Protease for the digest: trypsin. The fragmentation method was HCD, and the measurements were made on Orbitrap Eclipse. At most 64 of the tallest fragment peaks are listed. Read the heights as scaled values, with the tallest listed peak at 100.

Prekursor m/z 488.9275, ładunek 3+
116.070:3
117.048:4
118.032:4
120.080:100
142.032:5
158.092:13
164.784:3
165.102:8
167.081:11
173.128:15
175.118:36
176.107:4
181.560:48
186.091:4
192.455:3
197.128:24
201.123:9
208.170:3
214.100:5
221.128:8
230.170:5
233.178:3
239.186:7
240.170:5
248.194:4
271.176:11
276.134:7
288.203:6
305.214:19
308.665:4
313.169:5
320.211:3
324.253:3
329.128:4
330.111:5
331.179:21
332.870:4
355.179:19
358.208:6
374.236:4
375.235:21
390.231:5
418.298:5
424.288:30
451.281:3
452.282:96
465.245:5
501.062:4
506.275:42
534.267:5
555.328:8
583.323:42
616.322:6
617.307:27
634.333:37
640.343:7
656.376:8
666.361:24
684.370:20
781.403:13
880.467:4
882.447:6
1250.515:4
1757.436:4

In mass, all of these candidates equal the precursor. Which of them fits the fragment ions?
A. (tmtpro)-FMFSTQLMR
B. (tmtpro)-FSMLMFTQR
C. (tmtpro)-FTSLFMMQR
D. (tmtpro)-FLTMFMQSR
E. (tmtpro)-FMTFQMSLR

Choice E ((tmtpro)-FMTFQMSLR). The counts of b and y ions that match are 4 for A, 2 for B, 2 for C, 2 for D and 10 for E.

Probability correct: 99%
Peak identities:
175.118	y(1)
288.203	y(2)
375.235	y(3)
506.275	y(4)
634.333	y(5)
781.403	y(6)
882.447	y(7)
452.282	b(1)
583.323	b(2)
684.370	b(3)
158.092	y(1)-NH3
271.176	y(2)-NH3
358.208	y(3)-NH3
616.322	y(5)-H2O
617.307	y(5)-NH3
308.665	y(5)-H2O++
666.361	b(3)-H2O
424.288	a(1)
555.328	a(2)
656.376	a(3)
173.128	int(SL-CO)
201.123	int(SL)
276.134	int(FQ)
120.080	imm(F)
305.214	whole tag